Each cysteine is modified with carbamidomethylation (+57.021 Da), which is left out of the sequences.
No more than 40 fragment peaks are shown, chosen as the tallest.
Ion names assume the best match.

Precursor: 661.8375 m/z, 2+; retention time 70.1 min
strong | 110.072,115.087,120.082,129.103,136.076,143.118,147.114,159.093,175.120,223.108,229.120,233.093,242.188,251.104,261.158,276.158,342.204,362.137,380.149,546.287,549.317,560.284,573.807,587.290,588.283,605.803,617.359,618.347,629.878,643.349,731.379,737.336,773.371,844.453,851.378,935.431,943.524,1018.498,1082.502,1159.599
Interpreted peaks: 147.114: y1 +K, 261.158: y2 +N, 546.287: y5 +GLD, 731.379: y7 +AN, 844.453: y8 +L, 943.524: y9 +V, 1159.599: y11 +SQ(+0.98), 251.104: b2 +YS, 380.149: b3 +Q(+0.98), 129.103: y1-H2O, 233.093: b2-H2O, 362.137: b3-H2O, 223.108: a2, 342.204: internal Q(+0.98)VL, 136.076: Imm-Y
Matches:
  YSQ(+0.98)VLANGLDNK | very strong
Modifications: deamidation on Q3
Calculated mass: 1321.6514 Da
Backbone bonds with an ion: 8 of 11
Organism: Homo sapiens
Precursor neutral mass: 1321.660 Da

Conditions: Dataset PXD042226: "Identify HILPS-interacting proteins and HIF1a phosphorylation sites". organism=Homo sapiens. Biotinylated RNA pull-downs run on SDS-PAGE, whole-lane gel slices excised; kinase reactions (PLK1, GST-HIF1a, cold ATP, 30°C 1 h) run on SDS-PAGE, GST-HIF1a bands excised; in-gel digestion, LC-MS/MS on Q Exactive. Sample conditions: material: RNA pull-down eluate; treatment: bait: biotinylated sense HILPS RNA. Proteolysis was carried out with trypsin. Spectra from Q Exactive, fragmentation method HCD.